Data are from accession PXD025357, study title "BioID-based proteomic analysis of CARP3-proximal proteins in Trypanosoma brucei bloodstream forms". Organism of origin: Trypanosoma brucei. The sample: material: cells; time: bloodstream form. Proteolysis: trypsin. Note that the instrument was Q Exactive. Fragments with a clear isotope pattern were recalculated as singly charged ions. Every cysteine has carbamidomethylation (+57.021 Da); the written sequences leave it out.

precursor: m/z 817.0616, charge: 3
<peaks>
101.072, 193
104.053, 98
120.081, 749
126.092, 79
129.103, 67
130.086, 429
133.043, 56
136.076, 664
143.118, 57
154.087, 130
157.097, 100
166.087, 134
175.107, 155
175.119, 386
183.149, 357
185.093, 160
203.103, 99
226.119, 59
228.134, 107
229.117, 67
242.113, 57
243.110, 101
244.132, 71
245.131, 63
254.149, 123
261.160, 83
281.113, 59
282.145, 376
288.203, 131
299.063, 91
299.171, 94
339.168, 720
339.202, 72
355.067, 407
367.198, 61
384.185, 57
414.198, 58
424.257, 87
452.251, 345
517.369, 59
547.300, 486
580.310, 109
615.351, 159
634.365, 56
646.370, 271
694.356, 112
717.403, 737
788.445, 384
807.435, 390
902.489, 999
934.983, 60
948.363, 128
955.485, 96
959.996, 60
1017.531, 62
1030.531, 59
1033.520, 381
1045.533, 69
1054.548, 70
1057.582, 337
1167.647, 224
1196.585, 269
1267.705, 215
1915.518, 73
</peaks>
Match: [Gln->pyro-Glu]-QAVGLQNIANTCYMNAAVQMLR
ID confidence: 99%
Competing matches: none in contention
Molecular formula: C103H169N31O32S3; Monoisotopic mass: 2448.1712 Da; Precursor error: -3.4 ppm; Matched intensity: 60%; Bonds covered: 15 of 21; Source protein: Ubiquitin carboxyl-terminal hydrolase (Tb04.30O21.180, Q583H3); Species: Trypanosoma brucei; Observed mass: 2448.163 Da; Order not shown by the fragments: Q1-V3, A9-C12, Q19-M20
Interpreted peaks: 101.072 immonium Q; 104.053 immonium M; 129.103 internal VG-CO; 133.043 immonium C(cam); 136.076 immonium Y; 157.097 internal VG; 175.119 y1; 228.134 internal NI; 243.110 internal QN; 245.131 internal ML; 254.149 a3; 282.145 b3; 288.203 y2; 299.171 internal GLQ; 339.168 b4; 424.257 a5; 452.251 b5; 547.300 y4; 580.310 b6; 646.370 y5; 694.356 b7; 717.403 y6; 788.445 y7; 807.435 b8; 902.489 y8; 1033.520 y9; 1196.585 y10